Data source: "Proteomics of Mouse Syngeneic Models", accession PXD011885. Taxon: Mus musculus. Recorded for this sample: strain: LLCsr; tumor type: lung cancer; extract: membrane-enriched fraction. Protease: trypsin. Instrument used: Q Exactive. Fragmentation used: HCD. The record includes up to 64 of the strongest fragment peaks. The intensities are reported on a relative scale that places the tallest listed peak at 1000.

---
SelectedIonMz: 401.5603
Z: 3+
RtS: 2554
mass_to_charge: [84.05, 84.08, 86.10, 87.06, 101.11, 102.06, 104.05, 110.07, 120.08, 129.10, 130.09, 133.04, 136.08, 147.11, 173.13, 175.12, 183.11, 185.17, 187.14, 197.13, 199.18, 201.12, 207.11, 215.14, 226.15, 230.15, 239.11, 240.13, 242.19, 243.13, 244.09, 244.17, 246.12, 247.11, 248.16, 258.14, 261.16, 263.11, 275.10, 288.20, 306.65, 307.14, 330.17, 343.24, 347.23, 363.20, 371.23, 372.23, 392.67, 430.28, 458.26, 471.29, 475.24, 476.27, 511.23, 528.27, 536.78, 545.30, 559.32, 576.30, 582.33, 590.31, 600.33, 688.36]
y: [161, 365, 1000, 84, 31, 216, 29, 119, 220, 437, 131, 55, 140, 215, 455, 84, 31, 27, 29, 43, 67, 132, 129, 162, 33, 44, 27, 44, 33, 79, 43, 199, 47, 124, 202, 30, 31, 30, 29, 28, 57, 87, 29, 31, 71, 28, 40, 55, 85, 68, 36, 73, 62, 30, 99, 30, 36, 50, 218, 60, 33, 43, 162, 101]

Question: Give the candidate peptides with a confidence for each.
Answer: IKELENEVTK, firm, 99%

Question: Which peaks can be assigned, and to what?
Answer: 84.05 Imm-E-H2O; 84.08 Imm-K-NH3; 86.10 Imm-L/I; 87.06 Imm-N; 101.11 Imm-K; 102.06 Imm-E; 129.10 y1-H2O+; 130.09 y1-NH3+; 147.11 y1+; 230.15 y2-H2O+; 242.19 b2+; 248.16 y2+; 330.17 int(EVT); 343.24 a3+; 347.23 y3+; 371.23 b3+; 458.26 y4-H2O+; 476.27 y4+; 536.78 y9-NH3++; 545.30 y9++; 590.31 y5+

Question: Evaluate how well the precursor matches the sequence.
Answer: From the calculated m/z, 401.5591, an error of +3.0 ppm follows.

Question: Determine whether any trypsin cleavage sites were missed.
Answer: It contains 1, located after K2.